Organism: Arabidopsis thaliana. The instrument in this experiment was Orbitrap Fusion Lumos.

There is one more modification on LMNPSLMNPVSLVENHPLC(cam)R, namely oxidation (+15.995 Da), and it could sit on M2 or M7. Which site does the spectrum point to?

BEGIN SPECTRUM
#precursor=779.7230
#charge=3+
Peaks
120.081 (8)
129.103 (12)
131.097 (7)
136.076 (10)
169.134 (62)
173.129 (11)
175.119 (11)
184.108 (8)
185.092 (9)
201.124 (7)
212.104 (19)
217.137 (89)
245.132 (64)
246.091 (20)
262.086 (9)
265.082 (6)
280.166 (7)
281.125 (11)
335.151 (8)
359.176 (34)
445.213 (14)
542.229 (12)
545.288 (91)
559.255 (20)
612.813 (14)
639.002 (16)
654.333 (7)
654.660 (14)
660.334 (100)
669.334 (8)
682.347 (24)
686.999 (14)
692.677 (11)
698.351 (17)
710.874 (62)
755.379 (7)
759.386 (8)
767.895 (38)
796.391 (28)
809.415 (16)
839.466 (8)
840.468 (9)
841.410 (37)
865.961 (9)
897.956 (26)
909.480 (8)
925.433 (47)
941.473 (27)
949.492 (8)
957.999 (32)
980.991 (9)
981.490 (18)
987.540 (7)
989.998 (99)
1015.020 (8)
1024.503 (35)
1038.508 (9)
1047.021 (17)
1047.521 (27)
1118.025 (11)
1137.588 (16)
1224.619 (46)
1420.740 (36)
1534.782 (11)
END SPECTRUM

M7 carries the modification: LMNPSLM(ox)NPVSLVENHPLC(cam)R. Judged by b_2 at 245.132, y_14^2 at 841.410 and y_17^2 at 989.998, the fit is to M7 and not to M2.

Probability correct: 0.99
Marked peaks: 175.119 is y_1 | 335.151 is y_2 | 545.288 is y_4 | 682.347 is y_5 | 796.391 is y_6 | 925.433 is y_7 | 1024.503 is y_8 | 1137.588 is y_9 | 1224.619 is y_10 | 612.813 is y_10^2 | 1420.740 is y_12 | 710.874 is y_12^2 | 1534.782 is y_13 | 767.895 is y_13^2 | 841.410 is y_14^2 | 897.956 is y_15^2 | 941.473 is y_16^2 | 989.998 is y_17^2 | 660.334 is y_17^3 | 1047.021 is y_18^2 | 698.351 is y_18^3 | 245.132 is b_2 | 359.176 is b_3 | 759.386 is y_13-NH3^2 | 809.415 is y_14-CH4SO^2 | 865.961 is y_15-CH4SO^2 | 909.480 is y_16-CH4SO^2 | 957.999 is y_17-CH4SO^2 | 980.991 is y_17-H2O^2 | 981.490 is y_17-NH3^2 | 1015.020 is y_18-CH4SO^2 | 1038.508 is y_18-NH3^2 | 217.137 is a_2 | 173.129 is int(SL-CO) | 184.108 is int(NP-CO) | 185.092 is int(PS) | 201.124 is int(SL) | 212.104 is int(NP) | 246.091 is int(MN) | 262.086 is int(M(ox)N) | 445.213 is int(PSLM(ox)) | 559.255 is int(PSLM(ox)N) | 1047.521 is y_18^2 iso1